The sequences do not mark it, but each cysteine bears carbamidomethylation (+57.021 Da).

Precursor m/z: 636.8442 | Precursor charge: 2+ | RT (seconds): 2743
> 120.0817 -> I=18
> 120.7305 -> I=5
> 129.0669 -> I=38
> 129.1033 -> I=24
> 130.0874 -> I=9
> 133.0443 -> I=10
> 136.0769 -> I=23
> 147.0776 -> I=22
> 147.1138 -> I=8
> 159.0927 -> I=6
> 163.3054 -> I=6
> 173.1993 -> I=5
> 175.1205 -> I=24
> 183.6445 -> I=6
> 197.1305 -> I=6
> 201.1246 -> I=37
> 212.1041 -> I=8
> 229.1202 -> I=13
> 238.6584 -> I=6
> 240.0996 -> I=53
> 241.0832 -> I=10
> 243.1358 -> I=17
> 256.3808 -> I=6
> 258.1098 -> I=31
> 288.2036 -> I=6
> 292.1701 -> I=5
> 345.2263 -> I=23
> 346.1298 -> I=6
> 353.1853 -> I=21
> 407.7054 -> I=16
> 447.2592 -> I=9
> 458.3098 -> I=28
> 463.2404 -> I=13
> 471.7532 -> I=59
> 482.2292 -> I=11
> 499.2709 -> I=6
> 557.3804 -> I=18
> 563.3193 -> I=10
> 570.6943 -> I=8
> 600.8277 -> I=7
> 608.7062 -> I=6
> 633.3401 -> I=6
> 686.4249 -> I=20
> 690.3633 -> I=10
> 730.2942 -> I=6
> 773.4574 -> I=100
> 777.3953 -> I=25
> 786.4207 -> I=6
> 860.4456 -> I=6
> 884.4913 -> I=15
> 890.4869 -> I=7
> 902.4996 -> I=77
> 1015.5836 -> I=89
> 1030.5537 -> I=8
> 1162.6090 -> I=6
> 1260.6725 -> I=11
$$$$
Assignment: EQLESEVLGLR (99%)
Chemical formula: C54H93N15O20; Error: +1.3 ppm; Bonds covered: 9 of 10; Protein's organism: Trichoplusia ni; Neutral mass: 1271.674 Da; Order not fixed by the main ion series: E1-Q2
Explained peaks: [(773.46, "y7"), (1015.58, "y9"), (902.50, "y8"), (240.10, "b2-H2O"), (201.12, "int(EV-CO)"), (258.11, "b2"), (458.31, "y4"), (175.12, "y1"), (345.23, "y3"), (353.19, "b3-H2O"), (686.42, "y6"), (557.38, "y5"), (243.14, "int(LE)"), (884.49, "y8-H2O"), (229.12, "int(EV)"), (482.23, "b4-H2O"), (241.08, "b2-NH3"), (563.32, "y10-H2O^2"), (288.20, "y2")]

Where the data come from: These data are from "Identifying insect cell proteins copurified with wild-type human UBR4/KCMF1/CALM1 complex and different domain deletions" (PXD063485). Organism of origin: Trichoplusia ni. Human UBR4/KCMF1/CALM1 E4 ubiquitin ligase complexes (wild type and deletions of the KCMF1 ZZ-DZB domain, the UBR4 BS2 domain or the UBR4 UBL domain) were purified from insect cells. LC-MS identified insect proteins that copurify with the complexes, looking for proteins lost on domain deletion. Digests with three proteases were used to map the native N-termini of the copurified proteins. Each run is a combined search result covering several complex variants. Sample conditions: strain: High Five cells; material: purified recombinant human UBR4/KCMF1/CALM1 complex with copurified insect proteins; extract: HisTrap affinity and size-exclusion purification. The protease here was trypsin. Data were collected with HCD fragmentation on Orbitrap Exploris 480.